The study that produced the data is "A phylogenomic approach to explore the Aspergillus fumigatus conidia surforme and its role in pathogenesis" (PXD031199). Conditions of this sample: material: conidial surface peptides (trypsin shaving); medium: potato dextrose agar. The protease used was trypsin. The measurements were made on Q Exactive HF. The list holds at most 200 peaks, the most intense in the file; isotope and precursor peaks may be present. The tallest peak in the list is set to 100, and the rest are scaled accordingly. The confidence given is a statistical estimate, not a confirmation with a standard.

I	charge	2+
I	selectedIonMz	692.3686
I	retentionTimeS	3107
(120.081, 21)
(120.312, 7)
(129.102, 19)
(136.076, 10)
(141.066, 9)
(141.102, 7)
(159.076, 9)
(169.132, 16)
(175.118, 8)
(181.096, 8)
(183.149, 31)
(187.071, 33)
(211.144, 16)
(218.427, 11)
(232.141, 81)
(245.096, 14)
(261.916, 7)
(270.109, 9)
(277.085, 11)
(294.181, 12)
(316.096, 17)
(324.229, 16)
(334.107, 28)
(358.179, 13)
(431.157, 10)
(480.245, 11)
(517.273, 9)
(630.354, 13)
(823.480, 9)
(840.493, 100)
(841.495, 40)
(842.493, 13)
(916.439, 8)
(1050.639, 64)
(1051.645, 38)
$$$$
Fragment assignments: 159.076: a2, 175.118: y1, 183.149: internal PL-CO, 187.071: b2, 211.144: internal PL, 232.141: y2, 245.096: internal M(+15.99)P, 270.109: b3-CH4SO, 277.085: internal EM(+15.99), 316.096: b3-H2O, 324.229: internal LPI, 334.107: b3, 358.179: internal M(+15.99)PL, 431.157: b4, 480.245: b5-CH4SO, 517.273: y5, 630.354: y6, 840.493: y8, 841.495: y8 iso1, 842.493: y8 iso2, 1050.639: y10, 1051.645: y10 iso1
Possible peptides:
* GEM(+15.99)PLPILVADGR | near certain, 99%
Calculated mass: 1382.7228 Da
Precursor error: -0.1 ppm
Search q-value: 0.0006
Precursor neutral mass: 1382.723 Da